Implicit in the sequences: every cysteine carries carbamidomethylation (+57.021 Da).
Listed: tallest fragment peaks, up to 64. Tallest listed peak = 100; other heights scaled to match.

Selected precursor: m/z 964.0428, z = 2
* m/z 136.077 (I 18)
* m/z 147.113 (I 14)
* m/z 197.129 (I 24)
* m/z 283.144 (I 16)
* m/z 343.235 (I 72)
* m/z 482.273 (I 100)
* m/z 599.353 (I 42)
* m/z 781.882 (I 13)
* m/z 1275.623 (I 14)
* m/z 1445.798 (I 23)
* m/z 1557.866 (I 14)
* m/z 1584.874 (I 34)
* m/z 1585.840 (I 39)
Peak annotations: immonium Y = 136.08 | y1 = 147.11 | int(PV) = 197.13 | y3 = 343.24 | b4 = 482.27 | b11 = 1275.62 | y13 = 1445.80
First choice: RIPDPEFVGYTPVLPVK
Posterior probability: 90%
Competing matches: none close
Precursor error: +5.0 ppm; Intensity explained: 63%; Backbone bonds with an ion: 4 of 16; Protein: Ribonuclease E (rne, Q57DJ7); Species: Brucella abortus; Stretches of unproven order: R1-D4, P5-T11, P12-L14, P15-V16

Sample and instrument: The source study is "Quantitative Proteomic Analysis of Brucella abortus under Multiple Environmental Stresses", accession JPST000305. The sample was obtained from Brucella abortus. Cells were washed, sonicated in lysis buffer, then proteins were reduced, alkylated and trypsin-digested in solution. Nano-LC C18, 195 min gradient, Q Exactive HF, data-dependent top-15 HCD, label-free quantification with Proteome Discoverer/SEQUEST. The sample: strain: 104-M; material: cells. Protease: trypsin.